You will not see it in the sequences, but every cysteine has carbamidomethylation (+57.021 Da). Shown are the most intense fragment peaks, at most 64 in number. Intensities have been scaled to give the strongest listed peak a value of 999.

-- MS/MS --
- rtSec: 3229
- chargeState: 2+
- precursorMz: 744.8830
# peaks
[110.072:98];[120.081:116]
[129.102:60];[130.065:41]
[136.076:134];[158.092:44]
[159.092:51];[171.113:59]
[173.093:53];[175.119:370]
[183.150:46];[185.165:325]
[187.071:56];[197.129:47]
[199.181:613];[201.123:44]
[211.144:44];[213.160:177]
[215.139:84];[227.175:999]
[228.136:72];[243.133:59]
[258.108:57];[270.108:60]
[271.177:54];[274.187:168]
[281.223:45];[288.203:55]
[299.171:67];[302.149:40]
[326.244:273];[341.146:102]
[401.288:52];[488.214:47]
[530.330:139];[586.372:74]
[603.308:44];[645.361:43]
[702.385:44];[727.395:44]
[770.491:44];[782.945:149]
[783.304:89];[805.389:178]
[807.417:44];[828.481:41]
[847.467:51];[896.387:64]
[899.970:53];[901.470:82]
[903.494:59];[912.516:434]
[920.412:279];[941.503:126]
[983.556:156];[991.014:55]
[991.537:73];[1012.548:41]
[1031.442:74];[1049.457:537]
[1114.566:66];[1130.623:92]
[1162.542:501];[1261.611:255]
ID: ADATFAPLVVDDVR
Posterior probability: 90%
Modifications: none
Error: -7.1 ppm
Backbone bonds with an ion: 9 of 13
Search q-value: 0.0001
Organism: Frankia alni
Precursor neutral mass: 1487.751 Da
Peaks accounted for:
y8+ 912.516
y1+ 175.119
y2+ 274.187
y9+ 983.556
imm F 120.081
b4-H2O+ 341.146
y10+ 1130.623
b3+ 258.108
b2+ 187.071
b5-H2O+ 488.214
y1-NH3+ 158.092
y6+ 702.385
y5+ 603.308
Apparently also in the isolation window: LGGAVLSGLLGSGHAPGDVVVAER (3+, m/z 744.41): b2+ 171.113, b3+ 228.136, b4+ 299.171, y9+ 941.503, y10+ 1012.548

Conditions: The sample was obtained from Frankia alni ACN14a. Experimental condition: strain: ACN14a. The enzyme used for digestion was trypsin. The data come from Q Exactive.